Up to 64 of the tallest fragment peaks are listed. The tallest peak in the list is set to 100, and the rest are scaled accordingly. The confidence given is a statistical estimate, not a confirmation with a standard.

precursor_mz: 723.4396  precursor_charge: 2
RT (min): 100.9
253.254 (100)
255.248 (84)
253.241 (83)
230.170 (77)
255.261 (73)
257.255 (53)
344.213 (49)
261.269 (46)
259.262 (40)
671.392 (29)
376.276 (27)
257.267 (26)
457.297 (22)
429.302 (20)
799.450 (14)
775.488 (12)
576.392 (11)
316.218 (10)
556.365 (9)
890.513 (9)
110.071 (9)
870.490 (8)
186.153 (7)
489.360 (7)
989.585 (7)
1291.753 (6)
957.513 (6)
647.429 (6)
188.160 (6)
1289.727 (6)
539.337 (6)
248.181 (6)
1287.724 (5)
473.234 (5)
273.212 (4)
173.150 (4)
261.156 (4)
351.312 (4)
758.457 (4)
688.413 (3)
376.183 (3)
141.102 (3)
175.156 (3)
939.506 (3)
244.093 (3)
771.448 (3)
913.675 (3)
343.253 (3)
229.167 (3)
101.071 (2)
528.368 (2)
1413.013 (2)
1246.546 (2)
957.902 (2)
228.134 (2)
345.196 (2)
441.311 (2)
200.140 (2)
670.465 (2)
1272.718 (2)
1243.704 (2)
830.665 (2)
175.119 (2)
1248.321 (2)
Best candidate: (tmt)-NIVDQASLK(tmt) (almost certain, 99%)
Elemental formula: C58[13C]8H114N14[15N]2O19; Calculated mass: 1444.8655 Da; Precursor mass error: -0.6 ppm; Matched intensity: 35%; Backbone bonds with an ion: 8 of 8; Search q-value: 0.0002; Protein match: ATPase ASNA1 homolog (MGAL_10B034514, A0A8B6GEY3); Species: Mytilus galloprovincialis; Neutral mass: 1444.865 Da
Ion assignments:
* 101.071 = Q immonium
* 230.170 = intact tag
* 316.218 = a1
* 344.213 = b1
* 376.276 = y1
* 429.302 = a2
* 457.297 = b2
* 489.360 = y2
* 528.368 = a3
* 539.337 = b3-NH3
* 556.365 = b3
* 576.392 = y3
* 647.429 = y4
* 671.392 = b4
* 758.457 = y5-NH3
* 775.488 = y5
* 799.450 = b5
* 870.490 = b6
* 890.513 = y6
* 939.506 = b7-H2O
* 957.513 = b7
* 989.585 = y7

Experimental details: The sample was sourced from Mytilus galloprovincialis. Experimental condition: material: oocytes; multiplexed conditions: seawater control, DMSO 1.5 M, ethylene glycol 1.5 M, each cryoprotectant with flash freezing or monitored slow freezing; fraction: 5. Protease for the digest: trypsin. Mass spectrometer: LTQ Orbitrap Elite.